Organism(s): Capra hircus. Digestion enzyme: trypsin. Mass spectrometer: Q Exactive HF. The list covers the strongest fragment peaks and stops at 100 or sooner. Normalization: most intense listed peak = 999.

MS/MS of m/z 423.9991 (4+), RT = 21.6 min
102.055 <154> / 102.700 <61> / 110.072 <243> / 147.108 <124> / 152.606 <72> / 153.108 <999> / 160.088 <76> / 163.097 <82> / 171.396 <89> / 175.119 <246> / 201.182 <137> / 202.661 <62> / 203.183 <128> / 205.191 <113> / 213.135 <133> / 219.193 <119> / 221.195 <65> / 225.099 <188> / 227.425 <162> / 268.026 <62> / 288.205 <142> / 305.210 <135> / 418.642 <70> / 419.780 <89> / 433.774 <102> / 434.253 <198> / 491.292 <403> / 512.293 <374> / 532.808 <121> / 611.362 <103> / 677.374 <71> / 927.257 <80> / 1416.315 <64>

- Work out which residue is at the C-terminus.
  Arginine [R].

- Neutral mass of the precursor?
  Computed: 1691.967 Da. Method: (m/z − 1.00728) × 4.

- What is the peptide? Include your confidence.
  [iTRAQ8plex]-EK[iTRAQ8plex]DTVSHLR, 99%

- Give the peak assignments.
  {"175.12": "y1", "288.21": "y2", "213.14": "y3(2+)", "512.29": "y4", "611.36": "y5", "434.25": "b1", "433.77": "b2(2+)", "491.29": "b3(2+)", "532.81": "b4-18(2+)", "102.06": "imm. E", "110.07": "imm. H", "305.21": "whole tag"}

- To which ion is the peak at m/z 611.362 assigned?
  The peak at m/z 611.362 is the ion y5, which here means the last 5 residues (VSHLR), charge 1+.